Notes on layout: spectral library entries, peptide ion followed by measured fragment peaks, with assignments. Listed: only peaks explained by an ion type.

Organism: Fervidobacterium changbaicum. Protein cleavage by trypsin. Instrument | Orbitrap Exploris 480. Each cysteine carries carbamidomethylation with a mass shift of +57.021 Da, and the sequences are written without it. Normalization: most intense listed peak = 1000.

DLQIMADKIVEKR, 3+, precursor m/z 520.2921
[175.119, 254] y1;
[201.123, 1000] a2;
[229.118, 227] b2;
[303.214, 162] y2;
[315.165, 46] int. ADK;
[357.176, 92] b3;
[386.755, 73] y6²⁺;
[432.256, 64] y3;
[479.790, 104] y8²⁺;
[531.330, 180] y4;
[545.309, 391] y9²⁺;
[601.847, 202] y10²⁺;
[644.410, 130] y5;
[656.873, 144] y11-H2O²⁺;
[657.372, 296] y11-NH3²⁺;
[665.882, 144] y11²⁺;
[772.497, 100] y6;
[887.529, 93] y7;
[958.567, 200] y8;
[1089.605, 119] y9
Confidence in the match: 99%

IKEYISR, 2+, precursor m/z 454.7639
[136.075, 58] imm Y;
[158.092, 22] y1-NH3;
[175.119, 102] y1;
[225.159, 29] b2-NH3;
[242.186, 68] b2;
[245.124, 60] y2-NH3;
[262.150, 45] y2;
[293.112, 43] int. EY;
[371.228, 46] b3;
[375.234, 62] y3;
[389.708, 124] y6-NH3²⁺;
[398.221, 264] y6²⁺;
[521.270, 14] y4-NH3;
[538.298, 291] y4;
[649.331, 93] y5-H2O;
[667.340, 1000] y5;
[795.435, 200] y6
Confidence in the match: 99%

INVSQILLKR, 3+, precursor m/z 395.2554
[159.113, 78] int. VS-CO;
[169.096, 188] int. VS-H2O;
[175.119, 437] y1;
[186.123, 928] int. NV-CO;
[187.107, 58] int. VS;
[200.139, 105] a2;
[211.107, 92] b2-NH3;
[214.118, 298] int. NV;
[216.097, 295] int. SQ;
[228.133, 299] b2;
[265.194, 25] y4²⁺;
[297.155, 68] int. VSQ-H2O;
[301.150, 52] int. NVS;
[303.213, 155] y2;
[315.162, 27] int. VSQ;
[321.737, 49] y5²⁺;
[327.201, 41] b3;
[329.181, 118] int. SQI;
[377.255, 160] y6-NH3²⁺;
[385.765, 48] y6²⁺;
[416.297, 254] y3;
[429.280, 419] y7²⁺;
[478.814, 145] y8²⁺;
[512.354, 38] y4-NH3;
[527.323, 109] y9-NH3²⁺;
[529.379, 590] y4;
[535.839, 58] y9²⁺;
[625.434, 44] y5-NH3;
[642.463, 563] y5;
[753.501, 75] y6-NH3;
[770.522, 287] y6;
[839.542, 32] y7-H2O;
[840.526, 122] y7-NH3;
[857.553, 1000] y7
Confidence in the match: 99%